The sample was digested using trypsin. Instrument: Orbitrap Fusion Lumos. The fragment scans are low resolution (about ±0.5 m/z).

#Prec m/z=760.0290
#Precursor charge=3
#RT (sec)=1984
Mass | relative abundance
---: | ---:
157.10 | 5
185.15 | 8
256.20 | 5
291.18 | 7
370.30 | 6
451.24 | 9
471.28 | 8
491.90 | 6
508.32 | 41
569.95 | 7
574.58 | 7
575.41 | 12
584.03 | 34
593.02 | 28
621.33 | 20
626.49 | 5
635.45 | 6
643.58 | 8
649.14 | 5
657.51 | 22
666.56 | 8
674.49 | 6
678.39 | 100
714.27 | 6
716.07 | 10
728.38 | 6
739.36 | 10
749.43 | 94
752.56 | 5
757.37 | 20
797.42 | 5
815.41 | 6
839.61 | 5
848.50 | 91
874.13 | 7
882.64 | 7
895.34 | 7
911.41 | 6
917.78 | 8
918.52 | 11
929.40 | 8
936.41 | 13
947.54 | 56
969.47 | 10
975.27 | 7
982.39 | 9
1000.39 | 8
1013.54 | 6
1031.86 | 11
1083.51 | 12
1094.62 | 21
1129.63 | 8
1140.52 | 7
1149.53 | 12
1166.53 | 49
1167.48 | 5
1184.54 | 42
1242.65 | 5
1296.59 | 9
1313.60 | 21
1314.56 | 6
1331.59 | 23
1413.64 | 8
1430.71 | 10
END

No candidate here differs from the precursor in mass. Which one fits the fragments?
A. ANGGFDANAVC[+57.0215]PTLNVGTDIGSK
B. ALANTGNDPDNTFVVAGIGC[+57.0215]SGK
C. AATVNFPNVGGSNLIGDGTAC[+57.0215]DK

Result: B, ALANTGNDPDNTFVVAGIGC[+57.0215]SGK. Tally of matched b and y ions: 2 for A, 19 for B and 3 for C.

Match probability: 99%
Ions assigned: [(157.10, "a2"), (185.15, "b2"), (256.20, "b3"), (291.18, "y3"), (370.30, "b4"), (451.24, "y4"), (471.28, "b5"), (508.32, "y5"), (584.03, "b12-H2O++"), (593.02, "b12++"), (621.33, "y6"), (657.51, "b13-H2O++"), (666.56, "b13++"), (678.39, "y7"), (716.07, "b14++"), (739.36, "b8-H2O"), (749.43, "y8"), (752.56, "y15-H2O++"), (757.37, "b8"), (848.50, "y9"), (947.54, "y10"), (969.47, "b10"), (1083.51, "b11"), (1094.62, "y11"), (1166.53, "b12-H2O"), (1184.54, "b12"), (1313.60, "b13-H2O"), (1331.59, "b13"), (1413.64, "b14-NH3"), (1430.71, "b14")]